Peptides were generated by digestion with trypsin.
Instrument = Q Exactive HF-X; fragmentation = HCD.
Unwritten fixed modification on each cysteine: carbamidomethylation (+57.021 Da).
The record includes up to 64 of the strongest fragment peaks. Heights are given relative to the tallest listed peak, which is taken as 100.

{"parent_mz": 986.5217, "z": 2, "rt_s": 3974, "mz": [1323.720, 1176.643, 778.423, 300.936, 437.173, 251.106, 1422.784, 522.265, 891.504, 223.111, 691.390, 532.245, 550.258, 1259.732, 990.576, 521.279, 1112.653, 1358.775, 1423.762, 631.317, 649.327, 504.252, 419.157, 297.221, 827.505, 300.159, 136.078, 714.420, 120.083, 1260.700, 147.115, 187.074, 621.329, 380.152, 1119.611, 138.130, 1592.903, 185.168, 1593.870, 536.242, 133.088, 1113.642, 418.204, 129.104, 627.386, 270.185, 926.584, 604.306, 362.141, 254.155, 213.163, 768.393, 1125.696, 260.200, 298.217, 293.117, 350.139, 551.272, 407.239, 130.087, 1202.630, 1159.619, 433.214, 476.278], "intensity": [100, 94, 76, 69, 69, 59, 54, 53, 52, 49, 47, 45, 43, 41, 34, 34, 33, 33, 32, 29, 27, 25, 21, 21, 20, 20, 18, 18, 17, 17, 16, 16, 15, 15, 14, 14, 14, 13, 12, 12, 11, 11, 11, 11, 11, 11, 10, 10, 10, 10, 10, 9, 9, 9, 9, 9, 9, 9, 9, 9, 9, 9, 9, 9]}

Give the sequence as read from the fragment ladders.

The precursor has m/z 986.5217 and charge 2+, which gives a neutral mass of 1971.029 Da.

y series, C-terminal residue first, counted from water plus a proton (19.018):
y1 147.115: +128.097 = K
y2 260.200: +113.085 = L/I
y3 407.239: +147.039 = M(+15.99)
y4 521.279: +114.040 = N
y6 691.390: +170.111 = perhaps A + V, or G + L/I (order unknown)
y7 778.423: +87.033 = S
y8 891.504: +113.081 = L/I
y9 990.576: +99.072 = V
y10 1119.611: +129.035 = E
y11 1176.643: +57.032 = G
y12 1323.720: +147.077 = F
y13 1422.784: +99.064 = V
y15 1592.903: +170.119 = perhaps A + V, or G + L/I (order unknown)
The last y ion falls 379.13 short of MH+, which corresponds to a gap (residues unknown)

b ladder (N-terminus first), start = proton (1.007):
b2 251.106: +250.099 = perhaps S + Y (order unknown)
b3 380.152: +129.046 = E
b4 437.173: +57.021 = G
b5 550.258: +113.085 = L/I
b6 649.327: +99.069 = V

The steps fix (250.099 Da)EGLVFGEVLS(170.111 Da)NM[Oxidation]LK, where a mass stands for residues that they leave open. L stands for leucine or isoleucine, which have the same mass.

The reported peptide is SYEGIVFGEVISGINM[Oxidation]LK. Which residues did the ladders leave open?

250.099 = SY (calculated 250.095)
170.111 = GI (calculated 170.106)
Total: 1971.002 Da calculated, 1971.029 Da from the precursor.

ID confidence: 0.99
Matched peaks: 120.083: Imm-F, 129.104: y_1-H2O, 130.087: y_1-NH3, 136.078: Imm-Y, 147.115: y_1, 185.168: internal IV-CO, 187.074: internal EG, 213.163: internal IV, 223.111: a_2, 251.106: b_2, 260.200: y_2, 270.185: internal GIV, 293.117: internal YE, 300.159: internal EGI, 350.139: internal YEG, 362.141: b_3-H2O, 380.152: b_3, 407.239: y_3, 419.157: b_4-H2O, 433.214: internal VFGE, 437.173: b_4, 504.252: y_4-NH3, 521.279: y_4, 522.265: a_5, 532.245: b_5-H2O, 550.258: b_5, 621.329: a_6, 627.386: y_6-CH4SO, 631.317: b_6-H2O, 649.327: b_6, 691.390: y_6, 714.420: y_7-CH4SO, 778.423: y_7, 827.505: y_8-CH4SO, 891.504: y_8, 926.584: y_9-CH4SO, 990.576: y_9, 1119.611: y_10, 1159.619: y_11-NH3, 1176.643: y_11, 1323.720: y_12, 1422.784: y_13, 1592.903: y_15